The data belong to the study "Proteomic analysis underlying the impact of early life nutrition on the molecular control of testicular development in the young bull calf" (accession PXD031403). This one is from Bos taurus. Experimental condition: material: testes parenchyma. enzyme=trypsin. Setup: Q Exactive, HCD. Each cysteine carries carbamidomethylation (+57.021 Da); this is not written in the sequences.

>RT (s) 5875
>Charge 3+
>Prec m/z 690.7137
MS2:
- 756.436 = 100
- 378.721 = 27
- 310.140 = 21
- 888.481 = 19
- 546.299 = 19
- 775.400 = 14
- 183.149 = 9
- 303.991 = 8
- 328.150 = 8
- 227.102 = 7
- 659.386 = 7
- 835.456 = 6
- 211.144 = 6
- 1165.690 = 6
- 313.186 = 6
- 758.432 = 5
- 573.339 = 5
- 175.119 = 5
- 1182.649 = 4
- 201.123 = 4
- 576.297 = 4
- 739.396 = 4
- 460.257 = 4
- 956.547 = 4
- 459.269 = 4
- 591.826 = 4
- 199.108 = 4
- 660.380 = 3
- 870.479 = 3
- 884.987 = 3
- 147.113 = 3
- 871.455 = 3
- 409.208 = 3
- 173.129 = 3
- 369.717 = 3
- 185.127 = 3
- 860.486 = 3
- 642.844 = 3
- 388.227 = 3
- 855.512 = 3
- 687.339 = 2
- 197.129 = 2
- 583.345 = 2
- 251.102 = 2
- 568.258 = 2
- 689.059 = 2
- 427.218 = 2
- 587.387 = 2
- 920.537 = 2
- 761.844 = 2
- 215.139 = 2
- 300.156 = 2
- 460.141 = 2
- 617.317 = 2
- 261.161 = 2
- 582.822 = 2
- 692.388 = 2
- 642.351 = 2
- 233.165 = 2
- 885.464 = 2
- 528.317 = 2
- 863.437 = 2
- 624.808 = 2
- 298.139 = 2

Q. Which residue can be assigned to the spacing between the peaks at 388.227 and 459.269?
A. They sit 71.042 apart, and that matches alanine (A) (residue mass 71.037).

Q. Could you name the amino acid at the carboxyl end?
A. The residue is arginine (R).

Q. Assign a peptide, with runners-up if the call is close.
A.
1. IAQFLSDIPETVPLSAVNR (prob. 0.99)

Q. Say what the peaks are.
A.
175.119,y1 +R
388.227,y3 +VN
459.269,y4 +A
546.299,y5 +S
659.386,y6 +L
756.436,y7 +P
378.721,y7++
855.512,y8 +V
956.547,y9 +T
1182.649,y11 +PE
591.826,y11++
185.127,b2 +IA
313.186,b3 +Q
460.257,b4 +F
573.339,b5 +L
660.380,b6 +S
775.400,b7 +D
888.481,b8 +I
739.396,y7-NH3
369.717,y7-H2O++
582.822,y11-H2O++
642.351,b6-H2O
870.479,b8-H2O
871.455,b8-NH3
860.486,a8
173.129,internal-LS-CO
183.149,internal-IP-CO
197.129,internal-VP
199.108,internal-PE-CO
201.123,internal-LS
211.144,internal-IP
227.102,internal-PE
233.165,internal-FL-CO
261.161,internal-FL
310.140,internal-PET-H2O
328.150,internal-PET
427.218,internal-PETV

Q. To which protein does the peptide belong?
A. Acetyl-CoA acyltransferase 1 (ACAA1, Q3ZC41), residues 103 to 121.

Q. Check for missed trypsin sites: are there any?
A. The peptide contains none.

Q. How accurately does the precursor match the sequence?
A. The error is +1.7 ppm relative to the theoretical m/z of 690.7125.

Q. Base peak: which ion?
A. That peak, m/z 756.436, is y7: the last 7 residues (PLSAVNR), charge 1+.